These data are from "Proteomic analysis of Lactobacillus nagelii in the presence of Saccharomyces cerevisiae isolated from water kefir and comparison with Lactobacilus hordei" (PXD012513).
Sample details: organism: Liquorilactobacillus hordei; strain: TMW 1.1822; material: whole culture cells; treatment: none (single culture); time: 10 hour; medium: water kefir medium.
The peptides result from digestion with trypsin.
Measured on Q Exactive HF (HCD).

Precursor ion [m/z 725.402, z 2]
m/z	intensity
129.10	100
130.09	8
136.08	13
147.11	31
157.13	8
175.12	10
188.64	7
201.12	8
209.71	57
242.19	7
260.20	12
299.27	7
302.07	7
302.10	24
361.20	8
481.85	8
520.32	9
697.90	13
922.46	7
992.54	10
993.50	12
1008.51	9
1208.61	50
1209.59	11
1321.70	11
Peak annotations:
129.10 → y1-18
130.09 → y1-17
136.08 → imm. Y
147.11 → y1
242.19 → b2
260.20 → y2
1008.51 → y8
1208.61 → y10
1321.70 → y11
Potential peptides:
* KISIDNQVYEIK	very likely
PTMs: none | Chemical formula: C65H108N16O21 | Theoretical neutral mass: 1448.7875 Da | Share of listed intensity explained: 54% | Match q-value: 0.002 | Species: Liquorilactobacillus hordei | Measured neutral mass: 1448.789 Da